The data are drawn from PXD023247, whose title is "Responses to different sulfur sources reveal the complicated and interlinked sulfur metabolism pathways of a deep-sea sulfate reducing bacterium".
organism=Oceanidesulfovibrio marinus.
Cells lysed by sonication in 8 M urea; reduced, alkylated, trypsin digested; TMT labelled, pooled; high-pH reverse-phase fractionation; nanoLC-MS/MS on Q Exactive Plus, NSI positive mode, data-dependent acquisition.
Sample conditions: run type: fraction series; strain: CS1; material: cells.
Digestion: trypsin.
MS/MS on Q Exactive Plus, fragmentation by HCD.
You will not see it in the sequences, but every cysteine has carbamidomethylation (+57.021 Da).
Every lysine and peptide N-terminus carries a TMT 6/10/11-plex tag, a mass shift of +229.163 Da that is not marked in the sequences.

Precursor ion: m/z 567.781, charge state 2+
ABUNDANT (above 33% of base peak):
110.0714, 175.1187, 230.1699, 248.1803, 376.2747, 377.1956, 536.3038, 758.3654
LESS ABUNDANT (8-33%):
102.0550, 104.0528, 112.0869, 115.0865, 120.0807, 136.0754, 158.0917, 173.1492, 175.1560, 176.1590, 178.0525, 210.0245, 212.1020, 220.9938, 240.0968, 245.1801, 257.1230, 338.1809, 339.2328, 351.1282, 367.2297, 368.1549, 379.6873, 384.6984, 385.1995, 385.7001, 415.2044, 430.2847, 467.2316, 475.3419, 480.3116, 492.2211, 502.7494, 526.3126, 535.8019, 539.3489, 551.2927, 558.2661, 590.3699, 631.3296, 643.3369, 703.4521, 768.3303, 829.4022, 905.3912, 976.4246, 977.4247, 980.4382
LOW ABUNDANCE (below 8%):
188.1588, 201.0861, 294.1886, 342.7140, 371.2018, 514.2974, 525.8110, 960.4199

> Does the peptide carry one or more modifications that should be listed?
No, none.

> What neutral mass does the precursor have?
Taking the proton mass 1.00728 off the m/z and then multiplying by 2 gives 1133.547 Da.

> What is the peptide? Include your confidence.
* HFEDAMR	high, 99%

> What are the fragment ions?
102.06 imm. E | 104.05 imm. M | 110.07 imm. H | 112.09 imm. R-17 | 120.08 imm. F | 158.09 y1-17 | 175.12 y1 | 230.17 cleaved tag | 339.23 a1 | 367.23 b1 | 377.20 y3 | 379.69 b4^2+ | 415.20 b5^2+ | 492.22 y4 | 514.30 b2 | 643.34 b3 | 758.37 b4 | 768.33 y6 | 829.40 b5

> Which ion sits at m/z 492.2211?
m/z 492.2211, ion y4, the last 4 residues (DAMR), charge 1+.